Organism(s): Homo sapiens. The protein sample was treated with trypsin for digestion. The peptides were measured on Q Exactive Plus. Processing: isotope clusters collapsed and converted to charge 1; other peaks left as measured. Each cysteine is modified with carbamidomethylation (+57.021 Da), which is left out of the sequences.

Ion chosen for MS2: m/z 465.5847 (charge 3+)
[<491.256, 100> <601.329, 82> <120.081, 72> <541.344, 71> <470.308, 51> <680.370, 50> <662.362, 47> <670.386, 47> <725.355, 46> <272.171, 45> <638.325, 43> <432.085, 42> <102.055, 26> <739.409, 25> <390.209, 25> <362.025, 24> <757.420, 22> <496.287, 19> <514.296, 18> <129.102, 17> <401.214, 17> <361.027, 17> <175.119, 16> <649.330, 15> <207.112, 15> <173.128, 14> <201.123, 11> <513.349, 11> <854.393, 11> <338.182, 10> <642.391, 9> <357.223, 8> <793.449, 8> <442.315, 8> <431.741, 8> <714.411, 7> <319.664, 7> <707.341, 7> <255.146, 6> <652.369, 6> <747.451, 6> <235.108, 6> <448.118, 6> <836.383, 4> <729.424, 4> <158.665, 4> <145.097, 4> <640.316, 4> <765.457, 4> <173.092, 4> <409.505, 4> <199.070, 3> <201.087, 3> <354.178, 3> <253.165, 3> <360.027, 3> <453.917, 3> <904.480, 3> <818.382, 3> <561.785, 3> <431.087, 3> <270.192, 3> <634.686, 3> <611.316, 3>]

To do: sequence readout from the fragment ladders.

Taking the precursor at m/z 465.5847 with its charge of 3+, we get a neutral mass of 1393.732 Da.

Stepping through the y ions from the C-terminus, beginning from water plus a proton (19.018):
y1 175.119: +156.101 = R
y3 390.209: +215.090 = a gap that fits N + T, or Q + S (order open)
y4 491.256: +101.047 = T
y5 638.325: +147.069 = F
y6 725.355: +87.030 = S
y7 854.393: +129.038 = E
Gap between the last y ion and the whole peptide (MH+): 540.35 = an open gap

b series read N-terminus first; origin at a proton (1.007):
b2 270.192: +269.185 = a gap that fits L/I + R (order open)
b3 357.223: +87.031 = S
b4 470.308: +113.085 = L/I
b5 541.344: +71.036 = A
b6 670.386: +129.042 = E
b7 757.420: +87.034 = S
b8 904.480: +147.060 = F

From these steps alone: [gap 269.185]SLAESFT[gap 215.090]R. L is written for L/I.

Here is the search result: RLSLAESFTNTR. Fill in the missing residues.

The gap of 269.185 is RL, calculated 269.185.
The gap of 215.090 is NT, calculated 215.091.
Its calculated mass is 1393.731 Da, and the precursor gives 1393.732.

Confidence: very strong, 99%
Interpreted peaks:
  175.119 y_1+
  390.209 y_3+
  491.256 y_4+
  638.325 y_5+
  319.664 y_5++
  725.355 y_6+
  854.393 y_7+
  270.192 b_2+
  357.223 b_3+
  470.308 b_4+
  541.344 b_5+
  670.386 b_6+
  757.420 b_7+
  904.480 b_8+
  707.341 y_6-H2O+
  354.178 y_6-H2O++
  836.383 y_7-H2O+
  253.165 b_2-NH3+
  739.409 b_7-H2O+
  442.315 a_4+
  513.349 a_5+
  642.391 a_6+
  729.424 a_7+
  173.092 AE-CO internal
  173.128 LS-CO internal
  201.087 AE internal
  201.123 LS internal
  207.112 SF-CO internal
  235.108 SF internal
  102.055 imm(E)
  120.081 imm(F)